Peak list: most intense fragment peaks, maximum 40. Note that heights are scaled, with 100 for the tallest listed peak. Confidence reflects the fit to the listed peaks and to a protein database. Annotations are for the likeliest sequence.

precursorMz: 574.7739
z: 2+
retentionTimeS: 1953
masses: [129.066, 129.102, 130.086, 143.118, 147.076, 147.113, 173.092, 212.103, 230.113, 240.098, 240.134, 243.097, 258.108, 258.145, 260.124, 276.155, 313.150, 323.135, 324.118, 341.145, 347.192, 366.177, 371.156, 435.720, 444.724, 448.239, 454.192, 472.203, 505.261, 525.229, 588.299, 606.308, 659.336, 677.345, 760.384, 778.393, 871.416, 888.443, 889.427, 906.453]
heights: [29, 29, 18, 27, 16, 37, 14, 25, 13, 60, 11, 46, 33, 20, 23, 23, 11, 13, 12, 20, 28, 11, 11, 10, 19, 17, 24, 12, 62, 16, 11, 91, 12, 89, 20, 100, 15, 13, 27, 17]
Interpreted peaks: 147.113: y1, 276.155: y2, 347.192: y3, 448.239: y4, 505.261: y5, 606.308: y6, 677.345: y7, 778.393: y8, 906.453: y9, 243.097: b2, 371.156: b3, 472.203: b4, 129.102: y1-H2O, 130.086: y1-NH3, 258.145: y2-H2O, 588.299: y6-H2O, 659.336: y7-H2O, 760.384: y8-H2O, 888.443: y9-H2O, 889.427: y9-NH3, 444.724: y9-H2O^2+, 454.192: b4-H2O, 525.229: b5-H2O, 173.092: int TA, 212.103: int QT-H2O, 230.113: int QT, 240.098: int EQ-H2O, 258.108: int EQ, 260.124: int TGT
Candidates, best first:
1) (+42.01)-AEQTATGTAEK (prob. 99%)
Elemental formula: C46H77N13O21 | Calculated monoisotopic mass: 1147.5357 Da | Share of listed intensity explained: 84% | Cleavages seen: 9 of 10 | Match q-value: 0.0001 | Source protein: CASP-like protein (Mp_3g19380, A0AAF6B2J2) | Protein positions: 2-12 | Organism: Marchantia polymorpha | Measured neutral mass: 1147.533 Da

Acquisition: Taxonomy: Marchantia polymorpha. The digesting enzyme was trypsin. Instrument: Orbitrap Exploris 480; fragmentation: HCD.